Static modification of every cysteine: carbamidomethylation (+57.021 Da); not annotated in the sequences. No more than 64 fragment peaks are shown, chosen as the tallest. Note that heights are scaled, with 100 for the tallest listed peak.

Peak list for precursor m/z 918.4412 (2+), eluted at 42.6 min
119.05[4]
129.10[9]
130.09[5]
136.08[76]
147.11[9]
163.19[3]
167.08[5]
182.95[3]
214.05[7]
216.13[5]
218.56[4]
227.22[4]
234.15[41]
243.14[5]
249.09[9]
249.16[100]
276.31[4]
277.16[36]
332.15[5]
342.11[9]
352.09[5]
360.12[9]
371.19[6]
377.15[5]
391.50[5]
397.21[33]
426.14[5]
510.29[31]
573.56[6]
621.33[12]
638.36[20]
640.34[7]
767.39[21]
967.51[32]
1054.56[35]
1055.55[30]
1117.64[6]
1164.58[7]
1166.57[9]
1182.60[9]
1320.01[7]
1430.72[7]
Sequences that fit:
1) YLETM(+15.99)QSSLEQLYSK 99%
PTMs: oxidation on M5; Formula: C80H126N18O29S; Calculated monoisotopic mass: 1834.8659 Da; Intensity explained: 78%; Backbone bonds with an ion: 10 of 14; Taxon: Homo sapiens; Stretches of unproven order: Y1-L2, E3-M5, S8-L9
Annotation: y1 (147.11), y2 (234.15), y3 (397.21), y4 (510.29), y5 (638.36), y6 (767.39), y8 (967.51), y9 (1054.56), y10 (1182.60), b2 (277.16), y1-H2O (129.10), y1-NH3 (130.09), y2-H2O (216.13), y5-NH3 (621.33), y10-H2O (1164.58), a2 (249.16), internal-LE (243.14), internal-TM(+15.99) (249.09), internal-LEQ (371.19), internal-TM(+15.99)Q (377.15), imm(Y) (136.08)

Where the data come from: The biological source of the sample is Homo sapiens. Spectra were acquired by HCD fragmentation.